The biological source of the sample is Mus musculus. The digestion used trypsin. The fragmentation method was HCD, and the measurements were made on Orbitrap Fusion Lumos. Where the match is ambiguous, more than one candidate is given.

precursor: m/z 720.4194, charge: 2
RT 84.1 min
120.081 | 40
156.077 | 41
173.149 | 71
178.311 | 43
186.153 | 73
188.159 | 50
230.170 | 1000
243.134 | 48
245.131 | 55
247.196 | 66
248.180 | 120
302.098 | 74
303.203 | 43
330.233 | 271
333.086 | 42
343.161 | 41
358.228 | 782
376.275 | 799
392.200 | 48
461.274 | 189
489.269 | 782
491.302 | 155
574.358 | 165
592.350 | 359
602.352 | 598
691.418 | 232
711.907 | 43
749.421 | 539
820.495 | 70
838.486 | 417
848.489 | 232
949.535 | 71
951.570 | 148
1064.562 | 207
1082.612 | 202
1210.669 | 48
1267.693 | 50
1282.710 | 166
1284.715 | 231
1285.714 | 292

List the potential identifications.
{"(tmt)-QMIFVTDK(tmt)": "99%"}

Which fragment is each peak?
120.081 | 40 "immonium F"
156.077 | 41 "none"
173.149 | 71 "none"
178.311 | 43 "none"
186.153 | 73 "none"
188.159 | 50 "none"
230.170 | 1000 "tag ion"
243.134 | 48 "none"
245.131 | 55 "int MI"
247.196 | 66 "none"
248.180 | 120 "none"
302.098 | 74 "none"
303.203 | 43 "none"
330.233 | 271 "a1"
333.086 | 42 "none"
343.161 | 41 "none"
358.228 | 782 "b1"
376.275 | 799 "y1"
392.200 | 48 "int MIF"
461.274 | 189 "a2"
489.269 | 782 "b2"
491.302 | 155 "y2"
574.358 | 165 "a3"
592.350 | 359 "y3"
602.352 | 598 "b3"
691.418 | 232 "y4"
711.907 | 43 "parent-17^2"
749.421 | 539 "b4"
820.495 | 70 "a5"
838.486 | 417 "y5"
848.489 | 232 "b5"
949.535 | 71 "b6"
951.570 | 148 "y6"
1064.562 | 207 "b7"
1082.612 | 202 "y7"
1210.669 | 48 "none"
1267.693 | 50 "none"
1282.710 | 166 "none"
1284.715 | 231 "none"
1285.714 | 292 "none"

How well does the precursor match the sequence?
Against the calculated m/z of 720.4203, the error is -1.2 ppm.

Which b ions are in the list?
b1, b2, b3, b4, b5, b6 and b7.

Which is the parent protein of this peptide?
Zymogen granule membrane protein 16 (Zg16, Q8K0C5), residues 107 to 114.